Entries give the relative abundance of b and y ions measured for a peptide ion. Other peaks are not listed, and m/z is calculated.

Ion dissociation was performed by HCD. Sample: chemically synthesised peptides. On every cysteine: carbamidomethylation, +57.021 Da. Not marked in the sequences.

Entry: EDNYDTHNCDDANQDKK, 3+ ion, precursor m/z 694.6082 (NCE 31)
147.113	29	y1
245.077	16	b2
275.208	80	y2
352.190	22	y6^2
359.120	14	b3
390.235	18	y3
409.704	13	y7^2
518.293	12	y4
547.233	9	y9^2
604.254	24	y10^2
632.336	38	y5
672.784	58	y11^2
703.373	56	y6
723.307	63	y12^2
780.821	100	y13^2
818.400	41	y7
862.352	64	y14^2
919.374	46	y15^2
933.427	25	y8
976.887	22	y16^2
1093.458	14	y9
1207.501	50	y10

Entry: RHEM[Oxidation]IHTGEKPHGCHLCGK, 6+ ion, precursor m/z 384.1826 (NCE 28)
147.113	12	y1
147.587	49	b2^2
204.134	33	y2
212.109	14	b3^2
239.128	19	y4^2
274.134	11	b6^3
285.626	17	b4^2
294.167	37	b2
307.658	9	y5^2
355.829	9	y9^3
364.165	100	y3
410.698	11	b6^2
416.184	29	y7^2
423.210	23	b3
460.548	59	y12^3
461.222	20	b7^2
477.249	39	y4
484.713	26	y8^2
494.231	32	y13^3
533.240	46	y9^2
570.245	16	b4
597.287	13	y10^2
614.308	11	y5
683.329	12	b5
690.319	11	y12^2
1065.472	10	y9

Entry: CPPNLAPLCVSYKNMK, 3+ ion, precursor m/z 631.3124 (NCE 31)
147.113	41	y1
258.091	14	b2
355.143	6	b3
385.697	10	y6^2
392.196	10	y3
435.231	7	y7^2
469.186	7	b4
515.246	10	y8^2
520.291	12	y4
582.270	14	b5
620.315	83	y10^2
653.308	67	b6
655.833	44	y11^2
683.354	9	y5
712.375	12	y12^2
770.387	72	y6
817.923	100	y14^2
863.444	23	b8
869.455	44	y7
1029.486	38	y8
1142.570	10	y9
1239.622	70	y10
1310.660	9	y11

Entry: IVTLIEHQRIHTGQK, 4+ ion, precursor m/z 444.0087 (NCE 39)
138.089	7	y2^2
147.113	100	y1
213.160	33	b2
275.171	15	y2
332.193	61	y3
433.241	75	y4
449.581	7	y11^3
484.275	9	y8^2
487.276	8	y12^3
500.288	9	b13^3
552.805	80	y9^2
570.299	29	y5
617.326	56	y10^2
673.868	67	y11^2
683.383	15	y6
730.410	31	y12^2
780.934	10	y13^2
839.485	27	y7
967.543	36	y8
1104.602	20	y9

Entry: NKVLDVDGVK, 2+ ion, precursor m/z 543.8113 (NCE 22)
147.113	11	y1
243.145	79	b2
246.181	1	y2
303.203	31	y3
342.214	75	b3
418.230	4	y4
421.224	1	b8^2
455.298	15	b4
486.790	23	y9^2
517.298	21	y5
570.325	16	b5
632.325	21	y6
669.393	2	b6
745.409	81	y7
784.420	12	b7
841.441	2	b8
844.477	100	y8
940.510	7	b9

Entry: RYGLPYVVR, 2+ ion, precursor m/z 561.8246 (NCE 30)
175.119	100	y1
294.169	12	b5^2
317.190	2	y5^2
320.172	2	b2
425.235	4	b7^2
490.277	18	b4
633.372	24	y5
750.393	39	b6
803.477	23	y7
849.462	46	b7
948.530	51	b8
966.541	66	y8

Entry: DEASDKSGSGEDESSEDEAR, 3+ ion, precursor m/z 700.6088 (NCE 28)
175.119	4	y1
245.077	100	b2
246.156	10	y2
316.114	26	b3
353.654	4	y6^2
375.199	11	y3
397.170	6	y7^2
403.146	9	b4
461.691	2	y8^2
467.691	1	b10^2
490.226	24	y4
518.173	4	b5
519.205	4	y9^2
532.212	6	b11^2
589.726	11	b12^2
619.268	33	y5
646.268	3	b6
654.247	12	b13^2
684.263	1	y13^2
697.763	5	b14^2
706.300	61	y6
727.779	1	y14^2
733.300	5	b7
790.321	6	b8
791.827	6	y15^2
793.332	84	y7
849.340	13	y16^2
877.353	8	b9
892.856	47	y17^2
922.375	18	y8
928.375	82	y18^2
934.375	16	b10
1037.402	18	y9
1063.417	19	b11
1166.444	1	y10
1178.444	12	b12
1223.466	2	y11
1307.487	6	b13
1367.519	1	y13

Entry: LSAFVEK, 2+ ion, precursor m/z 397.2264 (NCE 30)
147.113	65	y1
201.123	37	b2
276.155	31	y2
375.224	21	y3
522.292	22	y4
593.329	55	y5
680.361	100	y6

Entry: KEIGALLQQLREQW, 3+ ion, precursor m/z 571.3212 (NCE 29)
205.097	28	y1
258.145	3	b2
306.689	2	b6^2
333.156	2	y2
363.231	8	b7^2
366.195	1	y5^2
371.229	9	b3
427.261	5	b8^2
428.250	2	b4
430.225	2	y6^2
462.198	1	y3
491.290	5	b9^2
494.254	4	y7^2
499.287	24	b5
547.832	1	b10^2
550.796	1	y8^2
607.338	1	y9^2
612.372	100	b6
618.299	24	y4
625.883	10	b11^2
671.367	1	y11^2
690.404	13	b12^2
725.456	38	b7
731.383	34	y5
754.433	42	b13^2
853.514	9	b8
859.442	43	y6
981.573	5	b9
987.501	17	y7
1094.657	1	b10
1100.585	1	y8